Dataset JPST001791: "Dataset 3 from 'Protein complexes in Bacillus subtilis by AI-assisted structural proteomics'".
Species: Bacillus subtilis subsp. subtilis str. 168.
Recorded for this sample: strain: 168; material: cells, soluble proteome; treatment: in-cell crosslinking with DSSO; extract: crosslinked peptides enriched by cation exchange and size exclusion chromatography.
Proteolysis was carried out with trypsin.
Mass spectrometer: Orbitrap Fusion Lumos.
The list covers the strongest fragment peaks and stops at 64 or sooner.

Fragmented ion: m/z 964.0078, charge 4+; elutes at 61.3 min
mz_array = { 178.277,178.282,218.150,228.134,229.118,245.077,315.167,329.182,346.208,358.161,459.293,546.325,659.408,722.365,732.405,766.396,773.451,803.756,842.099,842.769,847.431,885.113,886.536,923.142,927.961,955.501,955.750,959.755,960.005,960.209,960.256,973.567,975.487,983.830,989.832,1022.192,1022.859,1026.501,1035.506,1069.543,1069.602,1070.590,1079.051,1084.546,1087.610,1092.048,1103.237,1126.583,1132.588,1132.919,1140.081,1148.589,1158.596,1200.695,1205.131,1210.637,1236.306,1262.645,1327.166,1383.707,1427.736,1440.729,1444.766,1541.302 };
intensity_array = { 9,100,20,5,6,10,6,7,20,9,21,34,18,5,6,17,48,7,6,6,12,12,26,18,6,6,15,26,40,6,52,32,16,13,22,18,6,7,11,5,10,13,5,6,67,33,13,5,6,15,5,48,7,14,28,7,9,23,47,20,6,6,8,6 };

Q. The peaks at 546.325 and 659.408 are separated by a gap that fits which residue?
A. Subtraction gives 113.083, which matches the residue mass of leucine or isoleucine (L/I) (113.084).

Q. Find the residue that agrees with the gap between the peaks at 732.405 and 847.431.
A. Gap: 115.026 | Match: aspartate (D) | Residue mass: 115.027

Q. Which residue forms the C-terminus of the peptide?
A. K, that is, lysine.

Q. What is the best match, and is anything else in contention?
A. KGAFTGAVDQPGLFEQAHGGTLLLDEINSLNLSLQAK
Reliability: near certain, 99%

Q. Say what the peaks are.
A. 218.15: y2; 228.13: internal-IN; 229.12: internal-LD; 245.08: internal-DE; 315.17: internal-INS; 329.18: y3-NH3; 346.21: y3; 358.16: internal-LDE; 459.29: y4; 546.33: y5; 659.41: y6; 732.41: b8; 773.45: y7; 803.76: b24^3+; 842.10: b25^3+; 847.43: b9; 885.11: b26^3+; 886.54: y8; 927.96: b18^2+; 959.76: parent-NH3^4+; 960.01: parent-NH3^4+ iso1; 960.26: parent-NH3^4+ iso2; 973.57: y9; 975.49: b10; 989.83: b29^3+; 1026.50: b21-H2O^2+; 1035.51: b21^2+; 1069.60: y10-H2O; 1070.59: y10-NH3; 1087.61: y10; 1092.05: b22^2+; 1103.24: b32^3+; 1140.08: b23-NH3^2+; 1148.59: b23^2+; 1200.70: y11; 1205.13: b24^2+; 1236.31: b36^3+; 1262.65: b25^2+; 1327.17: b26^2+; 1383.71: b27^2+; 1427.74: y13-NH3; 1440.73: b28^2+; 1444.77: y13

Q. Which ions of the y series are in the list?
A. y2, y3, y4, y5, y6, y7, y8, y9, y10, y11 and y13.

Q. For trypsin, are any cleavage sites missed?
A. 1 found, after K1.